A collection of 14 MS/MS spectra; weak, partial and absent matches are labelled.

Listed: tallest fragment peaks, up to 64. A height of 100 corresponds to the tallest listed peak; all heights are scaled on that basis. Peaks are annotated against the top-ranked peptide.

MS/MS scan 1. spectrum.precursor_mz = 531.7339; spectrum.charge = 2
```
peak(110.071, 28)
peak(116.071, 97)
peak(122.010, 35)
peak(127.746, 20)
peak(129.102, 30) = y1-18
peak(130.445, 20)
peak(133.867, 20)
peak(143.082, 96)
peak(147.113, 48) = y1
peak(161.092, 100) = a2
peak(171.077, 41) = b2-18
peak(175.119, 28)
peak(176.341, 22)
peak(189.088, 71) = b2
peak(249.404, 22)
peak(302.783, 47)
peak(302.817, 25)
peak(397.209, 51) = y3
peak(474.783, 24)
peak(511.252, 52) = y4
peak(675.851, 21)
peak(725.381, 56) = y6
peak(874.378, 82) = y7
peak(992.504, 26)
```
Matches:
- STC[Methylthio]TINYSK (confidence 0.99)
Modified residues: methylthio (MMTS) blocking on C3
Theoretical neutral mass: 1061.4522 Da
Intensity explained: 50%
Order taken from the database: S1-T2, T4-I5, Y7-S8

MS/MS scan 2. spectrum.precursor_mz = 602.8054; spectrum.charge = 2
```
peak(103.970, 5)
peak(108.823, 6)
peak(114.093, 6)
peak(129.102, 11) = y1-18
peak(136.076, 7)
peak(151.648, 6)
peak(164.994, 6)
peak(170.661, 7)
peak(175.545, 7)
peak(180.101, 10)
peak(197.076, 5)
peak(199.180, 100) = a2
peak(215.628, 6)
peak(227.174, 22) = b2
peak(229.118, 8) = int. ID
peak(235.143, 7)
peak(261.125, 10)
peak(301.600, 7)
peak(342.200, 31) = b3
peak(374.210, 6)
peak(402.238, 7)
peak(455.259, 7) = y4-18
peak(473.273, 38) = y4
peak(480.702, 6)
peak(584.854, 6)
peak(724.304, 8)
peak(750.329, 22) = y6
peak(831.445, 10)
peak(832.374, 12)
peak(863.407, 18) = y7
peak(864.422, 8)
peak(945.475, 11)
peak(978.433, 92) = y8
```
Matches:
- LIDLC[Methylthio]QPTQK (confidence 0.90)
Modified residues: methylthio (MMTS) blocking on C5
Theoretical neutral mass: 1203.5992 Da
Intensity explained: 67%
Order taken from the database: C5-Q6, P7-K10

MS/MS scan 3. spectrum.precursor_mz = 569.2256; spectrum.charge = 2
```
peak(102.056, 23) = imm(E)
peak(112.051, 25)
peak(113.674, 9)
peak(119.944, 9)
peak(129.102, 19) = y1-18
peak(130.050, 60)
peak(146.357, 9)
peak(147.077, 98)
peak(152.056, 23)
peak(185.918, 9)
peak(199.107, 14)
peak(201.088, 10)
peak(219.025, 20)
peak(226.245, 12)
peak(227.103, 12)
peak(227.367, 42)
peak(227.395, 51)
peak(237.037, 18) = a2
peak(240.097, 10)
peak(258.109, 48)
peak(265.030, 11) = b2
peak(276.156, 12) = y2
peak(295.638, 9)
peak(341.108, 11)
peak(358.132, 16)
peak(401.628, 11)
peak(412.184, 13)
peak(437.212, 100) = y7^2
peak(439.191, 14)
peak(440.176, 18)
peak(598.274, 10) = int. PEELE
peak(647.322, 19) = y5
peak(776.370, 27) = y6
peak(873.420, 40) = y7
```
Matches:
- C[Methylthio]DPEELEEK (confidence 0.99)
Modified residues: methylthio (MMTS) blocking on C1
Theoretical neutral mass: 1136.4366 Da
Intensity explained: 34%
Order taken from the database: C1-D2, E5-E7, E8-K9

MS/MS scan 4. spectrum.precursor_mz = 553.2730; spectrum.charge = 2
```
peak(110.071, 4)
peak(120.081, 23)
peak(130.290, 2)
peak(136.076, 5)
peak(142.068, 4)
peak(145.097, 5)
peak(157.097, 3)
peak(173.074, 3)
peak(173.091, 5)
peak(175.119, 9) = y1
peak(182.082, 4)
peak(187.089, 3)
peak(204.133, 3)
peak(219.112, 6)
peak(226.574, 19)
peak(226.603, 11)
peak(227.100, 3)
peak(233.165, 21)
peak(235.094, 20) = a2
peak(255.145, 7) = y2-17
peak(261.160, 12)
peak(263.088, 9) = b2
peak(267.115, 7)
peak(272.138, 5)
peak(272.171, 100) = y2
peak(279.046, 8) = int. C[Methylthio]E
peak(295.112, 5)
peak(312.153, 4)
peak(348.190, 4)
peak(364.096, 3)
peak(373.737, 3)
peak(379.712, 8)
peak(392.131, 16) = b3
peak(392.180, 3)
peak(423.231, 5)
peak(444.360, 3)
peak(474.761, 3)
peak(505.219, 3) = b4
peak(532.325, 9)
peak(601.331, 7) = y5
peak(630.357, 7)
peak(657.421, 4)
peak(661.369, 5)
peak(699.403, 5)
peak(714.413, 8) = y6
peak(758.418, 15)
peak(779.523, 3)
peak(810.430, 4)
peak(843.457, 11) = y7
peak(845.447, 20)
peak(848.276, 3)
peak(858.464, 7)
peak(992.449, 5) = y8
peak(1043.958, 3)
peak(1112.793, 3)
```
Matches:
- LC[Methylthio]ELLTDPR (confidence 0.99)
Modified residues: methylthio (MMTS) blocking on C2
Theoretical neutral mass: 1104.5308 Da
Intensity explained: 42%
Order taken from the database: L5-D7

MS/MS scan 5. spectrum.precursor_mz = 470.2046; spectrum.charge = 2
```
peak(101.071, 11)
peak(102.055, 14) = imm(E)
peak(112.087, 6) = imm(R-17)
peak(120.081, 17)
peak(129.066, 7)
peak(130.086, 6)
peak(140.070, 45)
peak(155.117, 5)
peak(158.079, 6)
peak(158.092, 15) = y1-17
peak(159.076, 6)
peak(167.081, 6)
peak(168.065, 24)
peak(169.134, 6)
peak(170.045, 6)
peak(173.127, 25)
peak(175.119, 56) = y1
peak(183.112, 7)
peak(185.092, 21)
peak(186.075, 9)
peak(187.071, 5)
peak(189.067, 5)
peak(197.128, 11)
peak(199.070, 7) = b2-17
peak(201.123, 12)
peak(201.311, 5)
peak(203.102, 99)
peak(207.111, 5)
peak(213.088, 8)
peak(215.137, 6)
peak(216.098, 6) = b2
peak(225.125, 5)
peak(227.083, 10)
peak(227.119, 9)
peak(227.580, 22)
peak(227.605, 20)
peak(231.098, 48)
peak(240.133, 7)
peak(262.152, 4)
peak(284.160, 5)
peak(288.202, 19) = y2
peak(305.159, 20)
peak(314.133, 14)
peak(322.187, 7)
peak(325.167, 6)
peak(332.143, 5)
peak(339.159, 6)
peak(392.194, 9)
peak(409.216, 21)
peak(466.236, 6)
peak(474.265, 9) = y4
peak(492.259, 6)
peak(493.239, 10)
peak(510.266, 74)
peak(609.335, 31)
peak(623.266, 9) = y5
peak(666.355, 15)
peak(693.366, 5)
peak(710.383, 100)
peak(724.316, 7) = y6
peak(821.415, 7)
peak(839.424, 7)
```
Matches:
- TNTC[Methylthio]GELR (confidence 0.90)
Modified residues: methylthio (MMTS) blocking on C4
Theoretical neutral mass: 938.3950 Da
Intensity explained: 15%
Order taken from the database: T1-N2, G5-E6

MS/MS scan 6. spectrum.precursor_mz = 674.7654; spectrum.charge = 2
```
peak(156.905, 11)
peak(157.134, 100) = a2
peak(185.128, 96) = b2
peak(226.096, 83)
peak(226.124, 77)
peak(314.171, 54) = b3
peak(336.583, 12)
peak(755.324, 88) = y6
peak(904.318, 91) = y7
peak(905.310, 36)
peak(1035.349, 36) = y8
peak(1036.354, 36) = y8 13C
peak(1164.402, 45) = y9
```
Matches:
- ALEMC[Methylthio]PSC[Methylthio]FQK (confidence 0.90)
Modified residues: methylthio (MMTS) blocking on C5 and methylthio (MMTS) blocking on C8
Theoretical neutral mass: 1347.5154 Da
Intensity explained: 71%
Order taken from the database: A1-L2, P6-K11

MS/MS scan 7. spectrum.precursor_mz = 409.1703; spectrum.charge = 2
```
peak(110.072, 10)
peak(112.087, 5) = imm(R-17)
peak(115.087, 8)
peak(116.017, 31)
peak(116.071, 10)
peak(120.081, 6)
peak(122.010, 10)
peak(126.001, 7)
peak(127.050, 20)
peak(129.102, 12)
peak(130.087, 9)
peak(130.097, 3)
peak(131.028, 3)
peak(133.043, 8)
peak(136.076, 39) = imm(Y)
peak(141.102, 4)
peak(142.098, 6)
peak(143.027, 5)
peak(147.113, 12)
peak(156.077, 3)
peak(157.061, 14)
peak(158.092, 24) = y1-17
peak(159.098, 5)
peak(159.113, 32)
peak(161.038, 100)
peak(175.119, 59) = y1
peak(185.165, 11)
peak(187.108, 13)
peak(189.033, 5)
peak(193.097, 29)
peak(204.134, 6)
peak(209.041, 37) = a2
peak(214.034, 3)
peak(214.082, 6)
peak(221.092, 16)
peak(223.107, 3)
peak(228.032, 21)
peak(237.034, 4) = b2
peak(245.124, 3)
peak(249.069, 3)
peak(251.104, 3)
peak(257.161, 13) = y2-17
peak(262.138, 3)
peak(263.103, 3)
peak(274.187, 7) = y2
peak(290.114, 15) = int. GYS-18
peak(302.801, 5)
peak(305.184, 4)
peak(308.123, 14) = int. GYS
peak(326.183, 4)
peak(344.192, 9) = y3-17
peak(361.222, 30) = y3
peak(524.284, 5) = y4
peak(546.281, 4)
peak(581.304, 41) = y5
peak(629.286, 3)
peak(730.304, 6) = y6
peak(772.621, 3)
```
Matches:
- SC[Methylthio]GYSVR (confidence 0.99)
Modified residues: methylthio (MMTS) blocking on C2
Theoretical neutral mass: 816.3258 Da
Intensity explained: 40%
Order taken from the database: none

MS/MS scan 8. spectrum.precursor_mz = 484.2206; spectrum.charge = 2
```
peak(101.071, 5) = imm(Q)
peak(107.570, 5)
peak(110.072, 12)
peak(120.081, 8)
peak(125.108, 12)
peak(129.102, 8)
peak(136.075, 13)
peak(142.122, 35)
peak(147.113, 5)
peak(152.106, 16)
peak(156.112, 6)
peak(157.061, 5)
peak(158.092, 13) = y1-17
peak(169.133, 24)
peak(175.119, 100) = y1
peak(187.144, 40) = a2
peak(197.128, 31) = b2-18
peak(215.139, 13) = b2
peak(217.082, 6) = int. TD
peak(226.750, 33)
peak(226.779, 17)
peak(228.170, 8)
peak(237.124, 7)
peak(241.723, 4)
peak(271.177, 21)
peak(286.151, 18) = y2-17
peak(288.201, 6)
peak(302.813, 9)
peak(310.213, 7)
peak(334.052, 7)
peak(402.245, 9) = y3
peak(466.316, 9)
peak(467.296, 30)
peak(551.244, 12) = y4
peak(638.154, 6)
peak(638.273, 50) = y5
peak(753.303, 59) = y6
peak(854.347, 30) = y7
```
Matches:
- LTDSC[Methylthio]VQR (confidence 0.99)
Modified residues: methylthio (MMTS) blocking on C5
Theoretical neutral mass: 966.4263 Da
Intensity explained: 55%
Order taken from the database: V6-Q7

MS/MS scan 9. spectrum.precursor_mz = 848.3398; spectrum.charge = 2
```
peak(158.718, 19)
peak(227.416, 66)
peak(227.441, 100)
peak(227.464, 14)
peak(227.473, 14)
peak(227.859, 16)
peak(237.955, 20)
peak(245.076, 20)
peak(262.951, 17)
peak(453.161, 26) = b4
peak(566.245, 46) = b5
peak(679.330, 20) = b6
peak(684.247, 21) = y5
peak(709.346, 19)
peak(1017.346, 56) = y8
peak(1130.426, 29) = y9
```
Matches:
- [Gln->pyro-Glu]-QPDELLDSMSDWC[Methylthio]K (confidence 0.90)
Modified residues: cyclisation to pyroglutamate on the N-terminus and methylthio (MMTS) blocking on C13
Theoretical neutral mass: 1694.6626 Da
Intensity explained: 40%
Order taken from the database: Q1-E4, D7-M9, S10-K14

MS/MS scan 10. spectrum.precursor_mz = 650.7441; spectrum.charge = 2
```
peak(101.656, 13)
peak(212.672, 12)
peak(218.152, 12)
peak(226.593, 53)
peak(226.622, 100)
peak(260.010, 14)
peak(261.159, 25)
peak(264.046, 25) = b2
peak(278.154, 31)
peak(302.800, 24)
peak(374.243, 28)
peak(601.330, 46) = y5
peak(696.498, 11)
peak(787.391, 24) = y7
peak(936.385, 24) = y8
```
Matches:
- C[Methylthio]NTC[Methylthio]GEPITDR (confidence 0.90)
Modified residues: methylthio (MMTS) blocking on C1 and methylthio (MMTS) blocking on C4
Theoretical neutral mass: 1299.4716 Da
Intensity explained: 27%
Order taken from the database: C1-N2, G5-E6, P7-R11

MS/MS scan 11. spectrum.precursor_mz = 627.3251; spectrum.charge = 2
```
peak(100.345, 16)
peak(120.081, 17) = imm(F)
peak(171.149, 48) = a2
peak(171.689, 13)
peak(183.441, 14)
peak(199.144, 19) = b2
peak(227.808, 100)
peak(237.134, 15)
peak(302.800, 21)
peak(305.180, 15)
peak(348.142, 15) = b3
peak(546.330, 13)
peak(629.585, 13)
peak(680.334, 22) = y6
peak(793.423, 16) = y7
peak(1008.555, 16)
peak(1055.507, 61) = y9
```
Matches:
- VVC[Methylthio]LIQNGSFK (confidence 0.90)
Modified residues: methylthio (MMTS) blocking on C3
Theoretical neutral mass: 1252.6308 Da
Intensity explained: 46%
Order taken from the database: Q6-K11

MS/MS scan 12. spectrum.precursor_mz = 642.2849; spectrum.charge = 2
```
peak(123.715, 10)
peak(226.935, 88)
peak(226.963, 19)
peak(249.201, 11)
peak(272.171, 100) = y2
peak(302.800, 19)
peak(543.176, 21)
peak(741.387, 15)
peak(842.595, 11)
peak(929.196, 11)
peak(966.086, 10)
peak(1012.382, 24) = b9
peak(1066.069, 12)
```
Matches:
- QHSDPC[Methylthio]ALNPR (confidence 0.60)

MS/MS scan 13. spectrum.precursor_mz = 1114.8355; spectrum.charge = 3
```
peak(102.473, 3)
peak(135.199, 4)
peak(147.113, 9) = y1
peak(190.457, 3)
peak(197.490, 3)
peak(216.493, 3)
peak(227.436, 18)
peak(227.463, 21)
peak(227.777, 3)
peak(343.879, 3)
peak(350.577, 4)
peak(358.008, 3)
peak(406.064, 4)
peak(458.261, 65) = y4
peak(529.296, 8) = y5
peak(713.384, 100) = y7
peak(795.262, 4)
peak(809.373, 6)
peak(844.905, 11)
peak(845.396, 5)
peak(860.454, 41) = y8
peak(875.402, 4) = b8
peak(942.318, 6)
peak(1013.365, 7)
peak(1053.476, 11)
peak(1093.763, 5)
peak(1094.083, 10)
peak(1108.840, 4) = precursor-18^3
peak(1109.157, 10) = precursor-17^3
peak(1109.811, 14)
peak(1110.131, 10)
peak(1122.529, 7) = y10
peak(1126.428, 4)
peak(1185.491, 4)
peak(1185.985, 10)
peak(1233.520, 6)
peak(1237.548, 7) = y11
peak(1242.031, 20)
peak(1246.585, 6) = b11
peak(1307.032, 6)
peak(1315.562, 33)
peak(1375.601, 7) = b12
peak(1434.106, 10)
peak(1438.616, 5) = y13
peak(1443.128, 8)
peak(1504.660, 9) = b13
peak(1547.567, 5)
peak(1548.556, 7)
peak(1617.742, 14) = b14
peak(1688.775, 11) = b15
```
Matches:
- IGFPETTEEELEEIASENSDC[Methylthio]IFPSAPDVK (confidence 0.90)
Modified residues: methylthio (MMTS) blocking on C21
Theoretical neutral mass: 3341.4843 Da
Intensity explained: 53%
Order taken from the database: I1-E8, E9-L11, S16-E17, N18-S19, C21-I22, P24-S25, P27-V29

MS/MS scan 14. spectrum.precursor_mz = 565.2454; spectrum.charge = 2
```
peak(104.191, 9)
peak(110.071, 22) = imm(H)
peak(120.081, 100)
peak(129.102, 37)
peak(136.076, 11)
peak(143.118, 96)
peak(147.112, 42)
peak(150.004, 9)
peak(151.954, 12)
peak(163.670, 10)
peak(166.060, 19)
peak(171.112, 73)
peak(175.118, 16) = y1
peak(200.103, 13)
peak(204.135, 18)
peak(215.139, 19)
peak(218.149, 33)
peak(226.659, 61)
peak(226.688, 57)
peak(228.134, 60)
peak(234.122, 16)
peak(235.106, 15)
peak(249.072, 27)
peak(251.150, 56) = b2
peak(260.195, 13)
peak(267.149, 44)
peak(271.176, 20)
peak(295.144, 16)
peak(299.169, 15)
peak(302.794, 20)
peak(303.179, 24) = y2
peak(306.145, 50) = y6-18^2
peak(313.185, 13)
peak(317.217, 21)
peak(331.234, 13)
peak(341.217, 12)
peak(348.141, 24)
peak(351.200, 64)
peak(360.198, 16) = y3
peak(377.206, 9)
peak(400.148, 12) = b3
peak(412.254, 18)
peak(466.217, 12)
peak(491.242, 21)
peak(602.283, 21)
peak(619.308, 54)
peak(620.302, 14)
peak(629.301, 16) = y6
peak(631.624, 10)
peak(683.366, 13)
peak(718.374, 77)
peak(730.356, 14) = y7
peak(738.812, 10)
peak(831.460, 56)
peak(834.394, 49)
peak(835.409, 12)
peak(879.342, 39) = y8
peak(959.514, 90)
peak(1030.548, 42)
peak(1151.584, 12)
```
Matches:
- LHC[Methylthio]TPGDGQR (confidence 0.90)
Modified residues: methylthio (MMTS) blocking on C3
Theoretical neutral mass: 1128.4804 Da
Intensity explained: 15%
Order taken from the database: L1-H2, P5-D7

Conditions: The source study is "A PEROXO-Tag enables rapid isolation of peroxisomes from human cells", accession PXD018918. The sample originates from Homo sapiens. Sample details: strain: HEK293T; material: whole-cell lysate; extract: none (whole-cell digest); pool: Control-PEROXO and HA-PEROXO cells combined, high pH fractionated. The digesting enzyme was trypsin. The experiment used Q Exactive HF-X as its mass spectrometer.